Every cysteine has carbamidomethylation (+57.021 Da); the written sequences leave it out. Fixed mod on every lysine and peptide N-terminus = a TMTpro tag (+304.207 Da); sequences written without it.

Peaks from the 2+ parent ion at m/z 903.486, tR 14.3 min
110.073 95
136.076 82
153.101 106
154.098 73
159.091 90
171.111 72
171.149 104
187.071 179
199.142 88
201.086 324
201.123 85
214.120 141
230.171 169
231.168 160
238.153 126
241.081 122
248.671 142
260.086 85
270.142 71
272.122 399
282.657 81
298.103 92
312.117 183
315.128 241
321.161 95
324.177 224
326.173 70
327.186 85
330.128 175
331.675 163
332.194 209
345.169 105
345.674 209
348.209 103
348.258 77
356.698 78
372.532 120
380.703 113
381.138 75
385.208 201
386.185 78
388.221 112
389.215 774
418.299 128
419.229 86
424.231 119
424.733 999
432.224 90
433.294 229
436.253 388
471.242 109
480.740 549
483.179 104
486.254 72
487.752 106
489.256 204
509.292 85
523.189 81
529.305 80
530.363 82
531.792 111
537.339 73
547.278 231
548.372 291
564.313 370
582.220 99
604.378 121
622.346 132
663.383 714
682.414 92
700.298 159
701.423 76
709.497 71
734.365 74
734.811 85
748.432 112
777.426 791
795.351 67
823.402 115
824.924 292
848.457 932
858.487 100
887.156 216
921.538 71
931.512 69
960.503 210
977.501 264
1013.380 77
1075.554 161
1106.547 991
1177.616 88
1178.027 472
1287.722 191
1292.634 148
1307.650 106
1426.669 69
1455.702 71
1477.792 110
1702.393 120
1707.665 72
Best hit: MQVNAEEVVVGDLV (99%)
PTMs: only the fixed ones | Molecular formula: C72[13C]7H133N17[15N]2O26S | Backbone bonds with an ion: 8 of 13 | Protein: Sodium/potassium-transporting ATPase subunit alpha-3 (ATP1A3, P13637) | Position in protein: 168-181 | Observed mass: 1804.957 Da | Cleavage: one end was not made by the enzyme | Order taken from the database: V8-D12, L13-V14
Fragment annotation:
231.168: y2
436.253: b1
564.313: b2
663.383: b3
777.426: b4
848.457: b5
977.501: b6
1106.547: b7
385.208: y4-18
682.414: y7-18
547.278: b2-17
272.122: internal VGD
312.117: internal AEE-18
315.128: internal NAE
330.128: internal AEE

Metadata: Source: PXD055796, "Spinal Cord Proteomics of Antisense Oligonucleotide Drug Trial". In terms of species, the sample is from Homo sapiens. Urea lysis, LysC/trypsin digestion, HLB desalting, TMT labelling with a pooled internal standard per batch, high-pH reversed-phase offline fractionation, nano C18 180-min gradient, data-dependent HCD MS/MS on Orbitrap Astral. Recorded for this sample: run type: fraction series; material: spinal cord tissue; extract: high-pH reversed-phase peptide fraction; fraction: 55. The enzyme used for digestion was trypsin. The peptide ions were fragmented by HCD; the mass spectrometer was Orbitrap Astral.